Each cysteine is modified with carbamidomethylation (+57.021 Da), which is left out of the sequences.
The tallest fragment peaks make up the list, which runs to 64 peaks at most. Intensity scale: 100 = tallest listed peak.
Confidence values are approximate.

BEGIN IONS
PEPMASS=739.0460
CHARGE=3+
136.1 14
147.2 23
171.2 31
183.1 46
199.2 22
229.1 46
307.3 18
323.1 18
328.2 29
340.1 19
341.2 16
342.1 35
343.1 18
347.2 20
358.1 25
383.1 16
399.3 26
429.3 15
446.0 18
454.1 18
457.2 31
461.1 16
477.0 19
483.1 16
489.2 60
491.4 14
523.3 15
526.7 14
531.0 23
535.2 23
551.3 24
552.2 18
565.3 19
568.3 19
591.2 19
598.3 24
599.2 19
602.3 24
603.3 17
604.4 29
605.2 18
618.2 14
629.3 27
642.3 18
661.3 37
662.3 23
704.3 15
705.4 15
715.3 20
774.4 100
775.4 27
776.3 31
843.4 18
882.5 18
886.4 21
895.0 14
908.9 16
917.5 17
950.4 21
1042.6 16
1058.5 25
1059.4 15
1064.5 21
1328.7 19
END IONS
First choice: VEVEVPEDFIGNIIGDLNSR (good)
Chemical formula: C97H155N25O34
Error: -0.3 ppm
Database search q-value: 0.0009
Organism: Trichodesmium erythraeum
Precursor neutral mass: 2214.116 Da
What each peak is:
229.1	b2
328.2	b3
457.2	b4
489.2	y4
604.4	y5
661.3	y6
774.4	y7
775.4	y7 M+1
1058.5	y10 or y19²⁺
1328.7	b12

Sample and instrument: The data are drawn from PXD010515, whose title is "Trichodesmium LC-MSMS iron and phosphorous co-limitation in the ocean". Taxon: Trichodesmium erythraeum IMS101. Proteins extracted, embedded in polyacrylamide tube gel, reduced, alkylated, trypsin digested, peptides extracted; label-free LC-MS/MS on Orbitrap Fusion. Recorded for this sample: strain: IMS101. Cleaved with trypsin. Data were collected on Orbitrap Fusion. Fragment tolerance: 0.5 m/z.